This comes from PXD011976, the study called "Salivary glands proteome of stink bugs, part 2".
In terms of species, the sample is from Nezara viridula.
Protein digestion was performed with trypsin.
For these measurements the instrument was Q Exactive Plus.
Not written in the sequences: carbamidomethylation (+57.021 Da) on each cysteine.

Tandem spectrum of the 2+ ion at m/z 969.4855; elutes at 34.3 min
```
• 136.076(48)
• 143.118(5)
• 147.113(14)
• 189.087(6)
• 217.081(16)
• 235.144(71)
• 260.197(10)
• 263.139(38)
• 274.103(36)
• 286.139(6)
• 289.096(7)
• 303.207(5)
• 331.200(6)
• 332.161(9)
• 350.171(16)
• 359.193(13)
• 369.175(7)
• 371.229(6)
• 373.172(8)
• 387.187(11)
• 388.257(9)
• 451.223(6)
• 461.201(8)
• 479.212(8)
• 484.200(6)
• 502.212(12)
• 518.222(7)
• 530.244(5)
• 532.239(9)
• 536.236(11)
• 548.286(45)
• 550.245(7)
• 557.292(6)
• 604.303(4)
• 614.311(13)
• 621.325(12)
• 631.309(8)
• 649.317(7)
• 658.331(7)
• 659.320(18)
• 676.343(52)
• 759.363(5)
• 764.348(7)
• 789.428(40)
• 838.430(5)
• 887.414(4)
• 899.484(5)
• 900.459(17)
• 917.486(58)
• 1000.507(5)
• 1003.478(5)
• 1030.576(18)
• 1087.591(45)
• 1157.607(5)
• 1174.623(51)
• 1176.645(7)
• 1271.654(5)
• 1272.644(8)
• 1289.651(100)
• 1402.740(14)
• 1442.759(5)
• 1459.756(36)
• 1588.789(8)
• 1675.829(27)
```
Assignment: YVSEGIDSGIQIQCQIK
P(correct): 99%
PTMs: only the fixed ones
Precursor mass error: +0.0 ppm
Intensity explained: 85%
Bonds covered: 15 of 16
Source protein: Cystatin domain-containing protein (NEZAVI_LOCUS14760, A0A9P0HSA7)
Fragment annotation: 1289.651 y11 | 235.144 a2 | 917.486 y7 | 676.343 y5 | 1174.623 y10 | 136.076 imm(Y) | 548.286 y4 | 1087.591 y9 | 789.428 y6 | 263.139 b2 | 274.103 int(SEG) | 1459.756 y13 | 1675.829 y15 | 1030.576 y8 | 659.320 y5-NH3 | 900.459 y7-NH3 | 217.081 int(SE) | 350.171 b3 | 147.113 y1 | 1402.740 y12 | 621.325 a6 | 536.236 b5 | 387.187 int(SEGI) | 260.197 y2 | 388.257 y3 | 332.161 b3-H2O | 1588.789 y14 | 461.201 b4-H2O | 631.309 b6-H2O | 479.212 b4 | 373.172 int(VSEG) | 764.348 b7 | 649.317 b6 | 289.096 int(QC) | 518.222 b5-H2O | 189.087 int(SE-CO) | 286.139 int(GID) | 371.229 y3-NH3 | 1003.478 b10-H2O | 1157.607 y10-NH3